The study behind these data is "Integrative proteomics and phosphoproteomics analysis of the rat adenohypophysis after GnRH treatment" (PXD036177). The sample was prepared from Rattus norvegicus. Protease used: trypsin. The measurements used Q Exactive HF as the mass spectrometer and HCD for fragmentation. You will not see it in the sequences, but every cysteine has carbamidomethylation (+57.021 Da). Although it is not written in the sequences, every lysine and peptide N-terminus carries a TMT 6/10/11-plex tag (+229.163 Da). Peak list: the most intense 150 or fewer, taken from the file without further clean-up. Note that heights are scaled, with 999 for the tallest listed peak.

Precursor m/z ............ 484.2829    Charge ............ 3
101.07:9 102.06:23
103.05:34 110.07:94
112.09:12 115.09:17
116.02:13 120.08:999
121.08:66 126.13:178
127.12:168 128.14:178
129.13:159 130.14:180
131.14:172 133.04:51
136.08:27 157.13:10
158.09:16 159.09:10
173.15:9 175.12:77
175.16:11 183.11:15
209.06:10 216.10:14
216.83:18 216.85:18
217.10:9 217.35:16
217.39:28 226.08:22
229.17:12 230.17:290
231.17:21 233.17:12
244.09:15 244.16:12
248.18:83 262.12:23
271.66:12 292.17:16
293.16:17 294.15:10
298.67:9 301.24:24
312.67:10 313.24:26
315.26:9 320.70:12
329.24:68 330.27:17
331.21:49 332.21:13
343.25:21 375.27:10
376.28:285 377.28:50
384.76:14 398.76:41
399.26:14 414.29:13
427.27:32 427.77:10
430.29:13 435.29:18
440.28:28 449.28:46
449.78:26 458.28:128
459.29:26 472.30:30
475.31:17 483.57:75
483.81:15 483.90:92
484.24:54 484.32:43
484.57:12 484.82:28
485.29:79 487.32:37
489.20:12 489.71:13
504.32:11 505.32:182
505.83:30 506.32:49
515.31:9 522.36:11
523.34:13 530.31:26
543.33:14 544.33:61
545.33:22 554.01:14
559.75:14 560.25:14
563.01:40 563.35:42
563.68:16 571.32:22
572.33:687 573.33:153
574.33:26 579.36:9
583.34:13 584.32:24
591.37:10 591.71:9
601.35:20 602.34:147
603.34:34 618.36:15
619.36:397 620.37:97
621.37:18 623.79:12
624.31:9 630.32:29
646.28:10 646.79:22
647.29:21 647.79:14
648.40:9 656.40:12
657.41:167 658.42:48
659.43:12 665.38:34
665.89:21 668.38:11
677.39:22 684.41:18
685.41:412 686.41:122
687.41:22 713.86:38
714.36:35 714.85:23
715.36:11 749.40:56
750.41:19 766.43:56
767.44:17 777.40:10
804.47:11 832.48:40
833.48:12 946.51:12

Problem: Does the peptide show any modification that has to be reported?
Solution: No reportable modification.

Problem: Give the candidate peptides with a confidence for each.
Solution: VENLFNEK
Confidence in the match: very high
Close rivals: nothing close

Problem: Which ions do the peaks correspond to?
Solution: y1 +K at 376.28, y2 +E at 505.32, y3 +N at 619.36, y4 +F at 766.43, b1 +V at 329.24, b2 +E at 458.28, b3 +N at 572.33, b4 +L at 685.41, b5 +F at 832.48, y2-H2O(2+) at 244.16, y3-H2O at 601.35, y3-NH3 at 602.34, y4-NH3 at 749.40, b4-NH3 at 668.38, a1 at 301.24, a2 at 430.29, a3 at 544.33, a4 at 657.41, int EN-CO at 216.10, int EN-H2O at 226.08, int EN at 244.09, int FN at 262.12, imm(E) at 102.06, imm(F) at 120.08, cleaved tag at 230.17, reporter at 126.13, reporter at 127.12, reporter at 128.14, reporter at 129.13, reporter at 130.14, reporter at 131.14, imm(F) isotope at 121.08, cleaved tag isotope at 231.17, y1 isotope at 377.28, b2 isotope at 459.29, y2 isotope at 506.32, a3 isotope at 545.33, b3 isotope at 573.33, b3 2nd isotope at 574.33, y3-NH3 isotope at 603.34, y3 isotope at 620.37, y3 2nd isotope at 621.37, a4 isotope at 658.42, b4 isotope at 686.41, b4 2nd isotope at 687.41, y4-NH3 isotope at 750.41, y4 isotope at 767.44, b5 isotope at 833.48

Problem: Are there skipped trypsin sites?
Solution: Zero.